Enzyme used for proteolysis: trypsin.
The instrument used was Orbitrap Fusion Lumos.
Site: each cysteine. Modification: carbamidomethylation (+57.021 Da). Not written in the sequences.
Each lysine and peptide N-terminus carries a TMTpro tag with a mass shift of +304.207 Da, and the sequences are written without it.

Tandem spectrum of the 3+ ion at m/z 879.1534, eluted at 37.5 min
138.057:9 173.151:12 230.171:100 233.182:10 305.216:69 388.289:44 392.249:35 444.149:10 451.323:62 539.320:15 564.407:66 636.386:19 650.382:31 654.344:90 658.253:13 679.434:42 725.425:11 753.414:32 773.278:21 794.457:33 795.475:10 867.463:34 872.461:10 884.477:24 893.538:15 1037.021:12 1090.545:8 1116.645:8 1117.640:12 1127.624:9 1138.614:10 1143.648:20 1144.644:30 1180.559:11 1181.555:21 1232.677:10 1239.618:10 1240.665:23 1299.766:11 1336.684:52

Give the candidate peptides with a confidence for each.
* SFDVNKPGCEVDDLK 99%

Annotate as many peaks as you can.
654.344	b3
305.216	whole tag
564.407	y2
451.323	y1
1336.684	y9
679.434	y3
392.249	b1
867.463	b5
794.457	y4
753.414	b4
650.382	b6^2
893.538	y5
539.320	b2
658.253	PGCEVD internal
1299.766	b6
1239.618	y8

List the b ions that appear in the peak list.
b1, b2, b3, b4, b5 and b6.

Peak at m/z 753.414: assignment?
m/z 753.414 represents b4, namely the first 4 residues (SFDV), charge 1+.